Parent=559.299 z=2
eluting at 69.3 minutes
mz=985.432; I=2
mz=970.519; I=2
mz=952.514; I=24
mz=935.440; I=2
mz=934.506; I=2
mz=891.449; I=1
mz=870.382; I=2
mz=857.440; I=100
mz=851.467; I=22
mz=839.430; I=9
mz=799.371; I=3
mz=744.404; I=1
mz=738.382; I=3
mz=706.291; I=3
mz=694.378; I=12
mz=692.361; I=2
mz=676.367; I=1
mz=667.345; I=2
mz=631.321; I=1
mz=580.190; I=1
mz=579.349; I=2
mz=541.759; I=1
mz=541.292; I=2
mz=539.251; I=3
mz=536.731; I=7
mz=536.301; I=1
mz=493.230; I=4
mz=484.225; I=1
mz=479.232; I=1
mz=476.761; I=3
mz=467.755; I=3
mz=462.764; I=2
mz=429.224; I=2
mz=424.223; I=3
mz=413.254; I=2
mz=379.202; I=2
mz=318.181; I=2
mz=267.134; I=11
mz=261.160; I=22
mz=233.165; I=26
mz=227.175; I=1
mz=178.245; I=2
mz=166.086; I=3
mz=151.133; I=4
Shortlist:
- FLYDKALTF - secure
Chemical formula: C56H80N10O14
Backbone bonds with an ion: 8 of 8
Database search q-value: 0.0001
Protein match: Putative ATP-dependent RNA helicase DHX57 (DHX57, Q6P158)
Location: 392-400
Taxon: Homo sapiens
Order not shown by the fragments: none
Marked peaks: 166.086 = y1, 233.165 = a2, 261.160 = b2, 267.134 = y2, 424.223 = b3, 429.224 = y7++, 467.755 = b8-H2O++, 476.761 = b8++, 539.251 = b4, 579.349 = y5, 667.345 = b5, 676.367 = y6-H2O, 694.378 = y6, 738.382 = b6, 839.430 = y7-H2O, 851.467 = b7, 857.440 = y7, 934.506 = b8-H2O, 952.514 = b8, 970.519 = y8

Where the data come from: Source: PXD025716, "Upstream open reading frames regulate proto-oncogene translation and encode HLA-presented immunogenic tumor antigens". Sample origin: Homo sapiens. Experimental condition: material: CD34-enriched hematopoietic progenitor cells from mobilized blood; clinical group: benign (no hematological malignancy); extract: HLA class I peptides (W6/32 immunoaffinity); method: nano-LC-MS/MS, Orbitrap Fusion Lumos, CID, positive. No protease digestion was performed before the peptides were measured. Fragmentation method: CID.